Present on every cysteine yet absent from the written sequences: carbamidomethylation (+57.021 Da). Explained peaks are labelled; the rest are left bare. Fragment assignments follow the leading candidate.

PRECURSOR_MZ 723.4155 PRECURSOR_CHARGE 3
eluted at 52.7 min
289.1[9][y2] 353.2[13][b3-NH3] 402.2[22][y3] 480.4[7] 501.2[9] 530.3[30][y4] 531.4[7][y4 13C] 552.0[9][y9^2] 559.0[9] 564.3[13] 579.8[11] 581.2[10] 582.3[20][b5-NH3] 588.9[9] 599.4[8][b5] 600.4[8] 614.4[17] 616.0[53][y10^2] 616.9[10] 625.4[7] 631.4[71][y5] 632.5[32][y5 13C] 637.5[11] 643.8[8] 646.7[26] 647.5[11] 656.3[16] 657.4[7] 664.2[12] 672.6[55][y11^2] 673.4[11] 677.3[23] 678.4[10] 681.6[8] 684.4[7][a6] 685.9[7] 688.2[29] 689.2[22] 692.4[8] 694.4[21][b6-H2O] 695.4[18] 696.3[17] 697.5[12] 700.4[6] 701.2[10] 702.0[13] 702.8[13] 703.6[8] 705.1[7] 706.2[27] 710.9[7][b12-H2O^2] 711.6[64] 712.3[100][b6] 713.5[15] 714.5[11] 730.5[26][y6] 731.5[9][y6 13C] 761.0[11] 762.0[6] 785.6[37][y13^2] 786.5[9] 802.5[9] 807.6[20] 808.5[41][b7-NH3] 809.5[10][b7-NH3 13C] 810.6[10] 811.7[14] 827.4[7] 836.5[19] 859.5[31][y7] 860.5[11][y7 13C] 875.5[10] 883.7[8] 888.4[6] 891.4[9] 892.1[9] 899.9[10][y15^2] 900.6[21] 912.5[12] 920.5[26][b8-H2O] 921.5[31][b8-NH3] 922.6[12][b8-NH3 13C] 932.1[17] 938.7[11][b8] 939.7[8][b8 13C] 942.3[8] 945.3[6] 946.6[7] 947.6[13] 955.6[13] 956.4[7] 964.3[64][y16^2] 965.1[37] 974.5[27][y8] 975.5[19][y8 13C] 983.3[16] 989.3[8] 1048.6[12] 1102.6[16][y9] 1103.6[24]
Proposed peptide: QLQQTLILKQDEVTQLNR (near certain, 99%)
Elemental formula: C93H162N28O31
Matched intensity: 49%
Backbone bonds with an ion: 14 of 17
Residues the ladder does not order: Q1-L2, Q4-T5, N17-R18

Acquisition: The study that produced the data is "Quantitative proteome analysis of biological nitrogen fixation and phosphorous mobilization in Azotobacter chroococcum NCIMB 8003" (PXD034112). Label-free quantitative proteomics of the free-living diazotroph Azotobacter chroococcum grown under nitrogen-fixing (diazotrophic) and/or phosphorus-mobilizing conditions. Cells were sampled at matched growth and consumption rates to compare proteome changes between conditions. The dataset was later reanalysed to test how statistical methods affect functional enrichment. The sample: organism: Azotobacter chroococcum; strain: NCIMB 8003; material: cells. Cleaved with trypsin. Data were collected with CID fragmentation on Orbitrap Fusion. Expect fragment mass errors of up to 0.5 m/z.